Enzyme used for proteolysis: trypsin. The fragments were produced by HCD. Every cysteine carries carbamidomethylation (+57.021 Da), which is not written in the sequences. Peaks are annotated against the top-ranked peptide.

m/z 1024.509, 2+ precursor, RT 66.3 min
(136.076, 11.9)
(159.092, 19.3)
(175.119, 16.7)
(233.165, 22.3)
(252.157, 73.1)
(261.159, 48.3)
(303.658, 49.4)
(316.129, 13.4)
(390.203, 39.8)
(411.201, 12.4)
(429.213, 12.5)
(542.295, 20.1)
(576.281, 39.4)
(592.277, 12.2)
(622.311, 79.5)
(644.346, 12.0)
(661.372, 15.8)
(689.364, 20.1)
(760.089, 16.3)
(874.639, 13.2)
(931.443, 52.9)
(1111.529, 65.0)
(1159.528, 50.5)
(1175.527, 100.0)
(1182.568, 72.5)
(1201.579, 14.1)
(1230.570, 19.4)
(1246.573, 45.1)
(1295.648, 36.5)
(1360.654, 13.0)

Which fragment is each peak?
mz,ion
175.119,y1
622.311,y4
931.443,y7
1175.527,y9
1246.573,y10
261.159,b2
390.203,b3
576.281,b4
689.364,b5
1111.529,y9-CH4SO
1182.568,y10-CH4SO
1295.648,y11-CH4SO
233.165,a2
661.372,a5
316.129,internal EW
411.201,internal EWL-H2O
429.213,internal EWL
542.295,internal EWLI
136.076,imm. Y
159.092,imm. W

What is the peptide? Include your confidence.
  LFEWLIAPM(+15.99)PPDHFYR: firm

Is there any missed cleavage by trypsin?
None.

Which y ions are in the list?
y1, y4, y7, y9 and y10.

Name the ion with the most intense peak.
m/z 1175.527 is identified as y9, representing the last 9 residues (PMPPDHFYR), charge 1+.